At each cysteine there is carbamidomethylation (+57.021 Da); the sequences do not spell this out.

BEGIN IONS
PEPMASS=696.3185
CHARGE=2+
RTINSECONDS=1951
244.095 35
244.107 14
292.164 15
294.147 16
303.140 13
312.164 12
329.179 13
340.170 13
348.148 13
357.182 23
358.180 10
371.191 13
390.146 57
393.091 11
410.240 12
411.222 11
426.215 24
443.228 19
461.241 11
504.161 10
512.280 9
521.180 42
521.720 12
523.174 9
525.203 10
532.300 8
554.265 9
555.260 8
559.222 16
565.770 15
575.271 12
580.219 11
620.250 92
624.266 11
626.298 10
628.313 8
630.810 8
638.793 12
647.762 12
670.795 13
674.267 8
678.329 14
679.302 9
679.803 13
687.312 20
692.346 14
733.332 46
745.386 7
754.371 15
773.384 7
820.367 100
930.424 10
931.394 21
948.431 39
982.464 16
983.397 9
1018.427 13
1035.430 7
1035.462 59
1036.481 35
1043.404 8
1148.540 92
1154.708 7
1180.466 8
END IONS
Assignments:
b2: 244.095
a3: 329.179
b3: 357.182
y2: 390.146
y3-NH3: 504.161
y3: 521.180
b5-H2O: 554.265
y9-H2O++: 565.770
y4: 620.250
y10++: 638.793
p-H2O++: 687.312
y5: 733.332
b7-H2O: 754.371
y6: 820.367
y7-H2O: 930.424
y7-NH3: 931.394
y7: 948.431
y8-NH3: 1018.427
y8: 1035.462
y9: 1148.540
ID: DQLSQSIVMY(+79.97)K (prob. 99%)
Modified residues: phosphorylation on Y10; Molecular formula: C57H95N14O22PS; Monoisotopic mass: 1390.6204 Da; Error: +1.5 ppm; Bonds covered: 9 of 10; Measured neutral mass: 1390.622 Da; Residues whose order the peaks leave open: Y10-K11

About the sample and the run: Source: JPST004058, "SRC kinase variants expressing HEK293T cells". Biological source: Homo sapiens. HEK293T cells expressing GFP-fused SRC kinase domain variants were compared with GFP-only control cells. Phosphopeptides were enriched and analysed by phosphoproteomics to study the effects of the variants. Sample conditions: strain: HEK293T; material: cell lysate; extract: TiO2 phosphopeptide enrichment. Proteins were digested with trypsin.